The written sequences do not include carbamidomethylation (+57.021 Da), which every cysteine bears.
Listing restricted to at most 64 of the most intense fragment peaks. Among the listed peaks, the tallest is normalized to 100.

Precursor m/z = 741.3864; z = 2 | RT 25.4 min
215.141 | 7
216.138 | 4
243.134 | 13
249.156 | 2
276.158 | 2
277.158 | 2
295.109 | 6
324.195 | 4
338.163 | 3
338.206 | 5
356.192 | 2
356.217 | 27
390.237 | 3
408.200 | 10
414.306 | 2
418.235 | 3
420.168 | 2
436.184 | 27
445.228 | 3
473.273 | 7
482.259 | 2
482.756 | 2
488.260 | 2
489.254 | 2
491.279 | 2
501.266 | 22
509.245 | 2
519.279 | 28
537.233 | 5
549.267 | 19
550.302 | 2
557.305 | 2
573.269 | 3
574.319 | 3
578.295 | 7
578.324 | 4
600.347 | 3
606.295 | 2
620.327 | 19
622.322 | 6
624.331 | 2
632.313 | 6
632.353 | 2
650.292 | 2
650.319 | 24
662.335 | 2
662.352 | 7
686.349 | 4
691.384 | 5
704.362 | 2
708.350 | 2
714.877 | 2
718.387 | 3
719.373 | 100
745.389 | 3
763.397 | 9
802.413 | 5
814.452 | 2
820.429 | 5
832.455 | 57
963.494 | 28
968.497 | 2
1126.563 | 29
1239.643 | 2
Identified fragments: 276.158 -> y2 +EK | 436.184 -> y3 +C | 549.267 -> y4 +L | 662.352 -> y5 +L | 719.373 -> y6 +G | 832.455 -> y7 +I | 963.494 -> y8 +M | 482.259 -> y8++ | 1126.563 -> y9 +Y | 1239.643 -> y10 +L | 620.327 -> y10++ | 243.134 -> b2 +EI | 356.217 -> b3 +L | 519.279 -> b4 +Y | 650.319 -> b5 +M | 763.397 -> b6 +I | 820.429 -> b7 +G | 814.452 -> y7-H2O | 338.206 -> b3-H2O | 501.266 -> b4-H2O | 632.313 -> b5-H2O | 745.389 -> b6-H2O | 802.413 -> b7-H2O | 215.141 -> a2 | 622.322 -> a5 | 295.109 -> internal-YM | 390.237 -> internal-ILY | 482.756 -> y8++ isotope
Peptide: EILYMIGLLCEK - very strong
Monoisotopic mass: 1480.7670 Da; Precursor error: -5.9 ppm; Source protein: Tetratricopeptide repeat protein (Amuc_1443, B2UKZ2); Precursor neutral mass: 1480.758 Da

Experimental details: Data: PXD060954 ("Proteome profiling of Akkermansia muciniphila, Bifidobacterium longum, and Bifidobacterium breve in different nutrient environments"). The sample comes from Akkermansia muciniphila ATCC BAA-835. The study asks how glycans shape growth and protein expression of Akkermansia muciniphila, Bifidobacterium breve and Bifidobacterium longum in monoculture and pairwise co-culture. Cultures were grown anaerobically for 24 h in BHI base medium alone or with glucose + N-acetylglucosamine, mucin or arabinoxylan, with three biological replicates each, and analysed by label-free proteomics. Experimental condition: strain: ATCC BAA-835; treatment: monoculture; medium: BHI base medium; material: cell pellet; time: 24 h. Cleavage enzyme: trypsin. Analysis was carried out on timsTOF Pro.